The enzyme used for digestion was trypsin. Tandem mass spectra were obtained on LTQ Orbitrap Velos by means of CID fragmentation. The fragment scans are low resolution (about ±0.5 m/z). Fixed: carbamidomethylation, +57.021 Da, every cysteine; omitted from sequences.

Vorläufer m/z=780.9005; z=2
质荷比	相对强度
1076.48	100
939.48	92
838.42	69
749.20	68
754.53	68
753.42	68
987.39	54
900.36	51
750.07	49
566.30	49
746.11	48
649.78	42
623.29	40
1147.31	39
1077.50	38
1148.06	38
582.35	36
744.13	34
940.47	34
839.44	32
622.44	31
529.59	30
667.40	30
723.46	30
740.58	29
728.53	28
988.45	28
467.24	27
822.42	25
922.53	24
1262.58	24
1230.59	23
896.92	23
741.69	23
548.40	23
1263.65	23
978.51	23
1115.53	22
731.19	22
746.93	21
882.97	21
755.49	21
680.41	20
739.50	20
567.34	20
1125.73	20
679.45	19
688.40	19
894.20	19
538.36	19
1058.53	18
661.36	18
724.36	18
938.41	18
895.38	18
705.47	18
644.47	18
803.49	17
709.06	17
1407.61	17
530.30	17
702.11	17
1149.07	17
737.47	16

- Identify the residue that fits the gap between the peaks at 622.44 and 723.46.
  A gap of 101.02 fits threonine (T), residue mass 101.05.

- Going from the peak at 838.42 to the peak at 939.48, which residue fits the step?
  Peak-to-peak difference 101.06; matches threonine (T), residue mass 101.05.

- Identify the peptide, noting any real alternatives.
    NALWHTGNTPGQVR[Label:13C(6)15N(4)]: confident, 99%

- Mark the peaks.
    566.30 y5
  667.40 y6
  838.42 y8
  939.48 y9
  1076.48 y10
  1262.58 y11
  688.40 y12²⁺
  622.44 b5
  723.46 b6
  548.40 y5-H2O
  1058.53 y10-H2O
  467.24 b4-H2O
  978.51 b9-NH3
  567.34 y5 13C
  724.36 b6 13C
  839.44 y8 13C
  940.47 y9 13C
  1077.50 y10 13C
  1263.65 y11 13C

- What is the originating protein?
  Thrombospondin-1 (THBS1, P07996), residues 1078 to 1091; it is shared, with other genes numbering 1.